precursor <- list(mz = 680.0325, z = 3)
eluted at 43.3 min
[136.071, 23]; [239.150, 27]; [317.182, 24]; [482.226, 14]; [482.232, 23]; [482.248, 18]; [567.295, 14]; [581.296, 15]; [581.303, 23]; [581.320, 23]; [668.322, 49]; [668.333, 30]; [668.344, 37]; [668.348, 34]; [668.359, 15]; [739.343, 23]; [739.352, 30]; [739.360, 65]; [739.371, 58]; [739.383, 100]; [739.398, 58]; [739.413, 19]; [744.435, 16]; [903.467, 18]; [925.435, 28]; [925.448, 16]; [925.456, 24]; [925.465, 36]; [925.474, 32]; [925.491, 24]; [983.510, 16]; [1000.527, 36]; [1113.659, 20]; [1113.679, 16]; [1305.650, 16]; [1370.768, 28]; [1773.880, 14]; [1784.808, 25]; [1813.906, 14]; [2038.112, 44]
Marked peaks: y4 = 482.23 | y5 = 581.30 | y6 = 668.33 | y7 = 739.37 | y8 = 925.46 | b9 = 1000.53 | b10 = 1113.66 | b12 = 1370.77 | b9-NH3 = 983.51
Peptide matches:
1. LPGKTLFENLWASVYGSR [fairly high, 90%]
PTMs: none
Theoretical neutral mass: 2037.0684 Da
Matched intensity: 22%
Cleavages seen: 6 of 17
From protein: Toll-like receptor 9 (TLR9, Q9NR96)
Protein positions: 914-931
Measured neutral mass: 2037.076 Da
Order not shown by the fragments: L1-N9, Y15-R18

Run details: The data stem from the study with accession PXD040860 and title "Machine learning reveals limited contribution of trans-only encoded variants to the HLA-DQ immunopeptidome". The origin of the sample is Homo sapiens. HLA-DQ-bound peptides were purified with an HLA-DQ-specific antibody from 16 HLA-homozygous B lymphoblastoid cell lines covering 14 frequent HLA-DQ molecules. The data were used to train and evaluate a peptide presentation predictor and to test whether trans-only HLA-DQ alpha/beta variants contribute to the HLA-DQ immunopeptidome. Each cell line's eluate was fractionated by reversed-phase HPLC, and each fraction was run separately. Measurement was carried out with no protease digestion. MS/MS acquired on TripleTOF 5600.